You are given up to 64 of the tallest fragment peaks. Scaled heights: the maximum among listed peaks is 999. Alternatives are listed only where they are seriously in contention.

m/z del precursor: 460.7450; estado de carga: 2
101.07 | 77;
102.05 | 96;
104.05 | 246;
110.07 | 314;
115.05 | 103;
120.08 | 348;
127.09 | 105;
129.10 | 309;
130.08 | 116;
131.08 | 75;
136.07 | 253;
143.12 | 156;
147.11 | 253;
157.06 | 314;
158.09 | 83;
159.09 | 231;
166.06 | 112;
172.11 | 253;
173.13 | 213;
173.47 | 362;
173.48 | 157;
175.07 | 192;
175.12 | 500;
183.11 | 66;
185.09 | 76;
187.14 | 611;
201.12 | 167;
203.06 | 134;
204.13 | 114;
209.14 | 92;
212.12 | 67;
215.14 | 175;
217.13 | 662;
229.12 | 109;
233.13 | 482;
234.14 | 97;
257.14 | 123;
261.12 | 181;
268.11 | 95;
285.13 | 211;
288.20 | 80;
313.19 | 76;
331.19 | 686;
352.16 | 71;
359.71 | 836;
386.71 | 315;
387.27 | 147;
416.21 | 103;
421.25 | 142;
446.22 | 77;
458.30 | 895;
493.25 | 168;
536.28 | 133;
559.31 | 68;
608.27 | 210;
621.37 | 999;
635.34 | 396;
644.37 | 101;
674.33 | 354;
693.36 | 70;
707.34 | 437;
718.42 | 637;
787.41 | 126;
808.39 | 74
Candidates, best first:
- SDPYAVLR (prob. 0.99)
Modified residues: none | Chemical formula: C41H65N11O13 | Error: -1.0 ppm | Bonds covered: 6 of 7 | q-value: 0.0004 | Precursor neutral mass: 919.475 Da
Peak identities: imm. Y 136.07, y1-NH3 158.09, a2 175.07, y1 175.12, b2 203.06, y2 288.20, y6²⁺ 359.71, y3 387.27, y4 458.30, y5 621.37, y6 718.42
Probably mixed in: MLDIDPSK, 2+, precursor 459.73. Ions: y1 147.11, y2 234.14, y3 331.19, y4 446.22, y5 559.31, y6 674.33, y7 787.41

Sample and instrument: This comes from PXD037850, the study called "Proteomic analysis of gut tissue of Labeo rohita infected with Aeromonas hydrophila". Taxon: Labeo rohita. Enzyme: trypsin. Measured on Orbitrap Fusion (HCD).